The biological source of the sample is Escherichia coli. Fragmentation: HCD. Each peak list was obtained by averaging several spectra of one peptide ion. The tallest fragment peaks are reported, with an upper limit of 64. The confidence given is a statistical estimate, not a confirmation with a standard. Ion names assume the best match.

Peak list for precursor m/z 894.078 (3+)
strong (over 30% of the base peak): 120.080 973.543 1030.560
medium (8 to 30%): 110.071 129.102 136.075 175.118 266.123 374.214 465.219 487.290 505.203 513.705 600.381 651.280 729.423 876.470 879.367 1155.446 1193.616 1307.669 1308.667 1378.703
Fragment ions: 175.118 y1 +R | 374.214 y3 +QA | 600.381 y5 +LL | 729.423 y6 +E | 973.543 y8 +PF | 1030.560 y9 +G | 1193.616 y10 +Y | 1307.669 y11 +N | 1378.703 y12 +A | 266.123 b2 +HQ | 465.219 b4 +QA | 651.280 b6 +AD | 879.367 b8 +NN | 513.705 b9²⁺ +M[+15.9949] | 1155.446 b10 +E | 110.071 immonium H | 120.080 immonium F | 136.075 immonium Y | 1308.667 y11 isotope
Possible identities:
* HQQAADNNM[+15.9949]EFANYGPFELLQAR (prob. 99%)
Modified residues: oxidation on M9; Formula: C116H170N34O38S; Calculated mass: 2679.2136 Da; Intensity explained: 88%; Bond coverage: 15 of 22; Taxon: Escherichia coli; Residues whose order the peaks leave open: H1-Q2, Q3-A4, A5-D6, P16-F17, Q21-A22